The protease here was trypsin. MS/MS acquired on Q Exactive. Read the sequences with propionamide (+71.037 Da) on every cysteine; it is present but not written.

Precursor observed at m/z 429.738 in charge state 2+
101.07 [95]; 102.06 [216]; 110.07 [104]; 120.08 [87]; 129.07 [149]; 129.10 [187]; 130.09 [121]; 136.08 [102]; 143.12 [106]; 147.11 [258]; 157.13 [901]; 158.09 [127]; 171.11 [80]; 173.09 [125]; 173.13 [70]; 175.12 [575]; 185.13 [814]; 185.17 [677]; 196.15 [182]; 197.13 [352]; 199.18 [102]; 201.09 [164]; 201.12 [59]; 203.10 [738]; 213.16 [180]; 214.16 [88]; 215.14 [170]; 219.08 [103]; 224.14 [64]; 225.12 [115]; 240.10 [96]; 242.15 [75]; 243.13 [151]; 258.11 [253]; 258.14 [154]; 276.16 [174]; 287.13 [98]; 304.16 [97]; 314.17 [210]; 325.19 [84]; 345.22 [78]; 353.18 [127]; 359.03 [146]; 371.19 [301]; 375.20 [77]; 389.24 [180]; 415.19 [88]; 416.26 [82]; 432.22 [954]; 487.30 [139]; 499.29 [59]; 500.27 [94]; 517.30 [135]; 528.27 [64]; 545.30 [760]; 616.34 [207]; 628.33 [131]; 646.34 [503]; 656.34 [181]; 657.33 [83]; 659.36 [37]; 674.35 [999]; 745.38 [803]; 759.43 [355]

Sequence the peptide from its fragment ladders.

The 2+ precursor ion, m/z 429.738, has neutral mass 857.461 Da.

y fragments, read from the C-terminus, starting with one water and one proton (19.018):
y1 175.12: +156.10 = R
y2 304.16: +129.04 = E
y3 375.20: +71.04 = A
y4 432.22: +57.02 = G
y5 545.30: +113.08 = L/I
y6 674.35: +129.05 = E
y7 745.38: +71.03 = A
Mass difference, last y ion to MH+: 113.09 = L/I

Starting from a proton (1.007), the b series reads from the N-terminus:
b2 185.13: +184.12 = possibly A + L/I
b3 314.17: +129.04 = E

The match is the peptide LAELGAER. Its calculated mass is 857.461 Da. The mass differences alone cannot distinguish L from I.

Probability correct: 0.99
Explained peaks: GA-CO internal (101.07) | immonium E (102.06) | GA internal (129.07) | LG-CO internal (143.12) | a2 (157.13) | y1-NH3 (158.09) | LG internal (171.11) | AE-CO internal (173.09) | y1 (175.12) | b2 (185.13) | AE internal (201.09) | EL-CO internal (215.14) | EL-H2O internal (225.12) | GAE-H2O internal (240.10) | LGA internal (242.15) | EL internal (243.13) | GAE internal (258.11) | y2-NH3 (287.13) | y2 (304.16) | b3 (314.17) | AELG internal (371.19) | y3 (375.20) | y4-NH3 (415.19) | y4 (432.22) | y5-NH3 (528.27) | y5 (545.30) | y6-H2O (656.34) | y6 (674.35) | y7 (745.38)